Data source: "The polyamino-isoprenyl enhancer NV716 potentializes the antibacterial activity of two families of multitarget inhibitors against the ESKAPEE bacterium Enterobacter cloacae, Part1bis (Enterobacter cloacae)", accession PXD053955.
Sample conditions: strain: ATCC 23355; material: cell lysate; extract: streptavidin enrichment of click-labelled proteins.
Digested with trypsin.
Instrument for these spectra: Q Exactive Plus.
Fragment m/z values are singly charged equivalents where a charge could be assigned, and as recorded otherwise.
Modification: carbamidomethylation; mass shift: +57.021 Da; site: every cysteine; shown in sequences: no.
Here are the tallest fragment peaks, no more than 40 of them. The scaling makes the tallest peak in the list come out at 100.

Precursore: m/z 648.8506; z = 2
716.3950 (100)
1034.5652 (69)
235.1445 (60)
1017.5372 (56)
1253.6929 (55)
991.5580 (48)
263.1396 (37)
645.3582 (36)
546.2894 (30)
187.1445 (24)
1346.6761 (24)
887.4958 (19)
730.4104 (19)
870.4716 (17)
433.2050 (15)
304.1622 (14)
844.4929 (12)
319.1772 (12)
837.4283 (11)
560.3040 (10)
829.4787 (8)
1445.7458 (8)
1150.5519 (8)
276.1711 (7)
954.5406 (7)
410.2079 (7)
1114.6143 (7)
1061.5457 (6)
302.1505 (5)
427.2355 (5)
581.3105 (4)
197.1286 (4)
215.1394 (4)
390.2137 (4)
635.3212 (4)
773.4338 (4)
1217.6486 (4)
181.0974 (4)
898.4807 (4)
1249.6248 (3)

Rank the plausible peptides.
YVFK(carb)AVLEER (strong)

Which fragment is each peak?
| m/z | ion |
|---|---|
| 235.1445 | a2 |
| 263.1396 | b2 |
| 304.1622 | y2 |
| 319.1772 | internal FK(carb) |
| 390.2137 | internal FK(carb)A |
| 410.2079 | b3 |
| 433.2050 | y3 |
| 546.2894 | y4 |
| 581.3105 | b4 |
| 635.3212 | b5-NH3 |
| 645.3582 | y5 |
| 716.3950 | y6 |
| 870.4716 | y7-NH3 |
| 887.4958 | y7 |
| 1017.5372 | y8-NH3 |
| 1034.5652 | y8 |

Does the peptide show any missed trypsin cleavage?
Zero.

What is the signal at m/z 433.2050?
Ion y3 is the peak at m/z 433.2050: the last 3 residues (EER), charge 1+.

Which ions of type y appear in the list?
y2, y3, y4, y5, y6, y7 and y8.